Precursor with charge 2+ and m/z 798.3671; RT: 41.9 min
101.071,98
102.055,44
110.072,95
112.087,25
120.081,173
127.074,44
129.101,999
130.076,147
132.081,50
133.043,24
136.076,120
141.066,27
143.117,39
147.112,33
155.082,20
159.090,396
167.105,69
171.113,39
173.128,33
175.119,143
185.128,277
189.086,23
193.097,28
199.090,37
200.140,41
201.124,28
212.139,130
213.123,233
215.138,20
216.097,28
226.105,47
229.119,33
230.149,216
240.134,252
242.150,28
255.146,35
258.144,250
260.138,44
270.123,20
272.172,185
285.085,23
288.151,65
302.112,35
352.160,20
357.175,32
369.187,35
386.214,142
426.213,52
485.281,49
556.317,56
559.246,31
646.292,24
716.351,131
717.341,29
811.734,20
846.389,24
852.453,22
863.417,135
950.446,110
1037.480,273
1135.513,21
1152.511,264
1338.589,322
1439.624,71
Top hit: [Carbamidomethyl]-VTWDSSFC[Carbamidomethyl]AVNPR - 0.85 / none of these - 0.15
Elemental formula: C69H102N20O22S | Mass error: -0.1 ppm | Bonds covered: 12 of 12 | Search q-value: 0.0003 | Source protein: Coronin-1C (CORO1C, Q9ULV4) | Residues: 32-44 | Species: Homo sapiens | Order taken from the database: none
Matched peaks: 112.087 = imm R-NH3 | 120.081 = imm F | 129.101 = a1 | 133.043 = imm C(cam) | 143.117 = int. AV-CO | 159.090 = imm W | 171.113 = int. AV | 175.119 = y1 | 230.149 = a2 | 240.134 = b2-H2O | 255.146 = y2-NH3 | 258.144 = b2 | 272.172 = y2 | 302.112 = int. WD | 369.187 = y3-NH3 | 386.214 = y3 | 426.213 = b3-H2O | 485.281 = y4 | 556.317 = y5 | 559.246 = b4 | 646.292 = b5 | 716.351 = y6 | 846.389 = y7-NH3 | 863.417 = y7 | 950.446 = y8 | 1037.480 = y9 | 1152.511 = y10 | 1338.589 = y11 | 1439.624 = y12

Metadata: Organism: Homo sapiens. Experimental condition: strain: U2OS; material: cells; genotype: stable expression of 3xFlag-tagged C3orf33; treatment: anti-Flag affinity purification; medium: DMEM high glucose with 10% FBS; extract: anti-Flag bead eluate (3xFlag peptide competition). The enzyme used for digestion was trypsin. The peptides were measured on Q Exactive.